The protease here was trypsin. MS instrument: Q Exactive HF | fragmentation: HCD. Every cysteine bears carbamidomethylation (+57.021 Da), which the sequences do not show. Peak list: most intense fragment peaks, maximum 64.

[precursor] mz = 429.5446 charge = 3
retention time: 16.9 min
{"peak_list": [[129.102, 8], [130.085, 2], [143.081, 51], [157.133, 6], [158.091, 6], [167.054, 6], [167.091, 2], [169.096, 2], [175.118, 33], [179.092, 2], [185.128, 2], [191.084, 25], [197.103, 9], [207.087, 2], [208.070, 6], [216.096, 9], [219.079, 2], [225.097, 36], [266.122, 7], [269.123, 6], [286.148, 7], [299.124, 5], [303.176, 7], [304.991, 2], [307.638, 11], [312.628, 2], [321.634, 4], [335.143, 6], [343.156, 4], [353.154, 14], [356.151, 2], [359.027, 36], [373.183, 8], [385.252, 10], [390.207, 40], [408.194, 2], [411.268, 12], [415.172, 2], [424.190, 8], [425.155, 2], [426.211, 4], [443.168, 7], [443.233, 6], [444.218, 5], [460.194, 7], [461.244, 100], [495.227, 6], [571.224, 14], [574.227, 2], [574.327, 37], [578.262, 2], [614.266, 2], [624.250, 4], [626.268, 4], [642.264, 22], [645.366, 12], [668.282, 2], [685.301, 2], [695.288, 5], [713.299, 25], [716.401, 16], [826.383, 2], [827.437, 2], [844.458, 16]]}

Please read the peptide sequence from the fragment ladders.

At charge 3+, a precursor m/z of 429.5446 gives a neutral mass of 1285.612 Da.

y fragments, read from the C-terminus, starting with one water and one proton (19.018):
y1 175.118: +156.100 = R
y2 303.176: +128.058 = Q
y3 390.207: +87.031 = S
y4 461.244: +71.037 = A
y5 574.327: +113.083 = L/I
y6 645.366: +71.039 = A
y7 716.401: +71.035 = A
y8 844.458: +128.057 = Q
Gap from the last y ion to MH+: 442.16 = an unassigned stretch

b-ion ladder, read starting at the N-terminus, from a single proton (1.007):
b2 219.079: +218.072 = a gap that may be A + M(+15.99), or M + S (this step gives no order)
b4 443.168: +224.089 = a gap that may be H + S (this step gives no order)
b5 571.224: +128.056 = Q
b6 642.264: +71.040 = A
b7 713.299: +71.035 = A
b8 826.383: +113.084 = L/I

Result: <gap 218.072><gap 224.089>QAALASQR, incomplete where a mass is shown. I and L are not distinguished.

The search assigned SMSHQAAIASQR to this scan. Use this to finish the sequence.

218.072 Da is SM, whose residues add up to 218.073.
224.089 Da is SH, whose residues add up to 224.091.
The peptide's calculated mass is 1285.620 Da.

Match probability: 0.99
Fragment ions: 143.081 [internal-AA]; 157.133 [internal-AI-CO]; 158.091 [y1-NH3+]; 175.118 [y1+]; 185.128 [internal-AI]; 191.084 [a2+]; 197.103 [internal-SH-CO]; 207.087 [internal-SH-H2O]; 216.096 [internal-SQ]; 219.079 [b2+]; 225.097 [internal-SH]; 266.122 [internal-HQ]; 286.148 [y2-NH3+]; 303.176 [y2+]; 312.628 [b6-H2O++]; 321.634 [b6++]; 335.143 [internal-SHQ-H2O]; 353.154 [internal-SHQ]; 373.183 [y3-NH3+]; 390.207 [y3+]; 408.194 [internal-HQAA]; 415.172 [a4+]; 424.190 [internal-SHQA]; 425.155 [b4-H2O+]; 443.168 [b4+]; 443.233 [y4-H2O+]; 444.218 [y4-NH3+]; 461.244 [y4+]; 571.224 [b5+]; 574.327 [y5+]; 614.266 [a6+]; 624.250 [b6-H2O+]; 642.264 [b6+]; 645.366 [y6+]; 685.301 [a7+]; 695.288 [b7-H2O+]; 713.299 [b7+]; 716.401 [y7+]; 826.383 [b8+]; 827.437 [y8-NH3+]; 844.458 [y8+]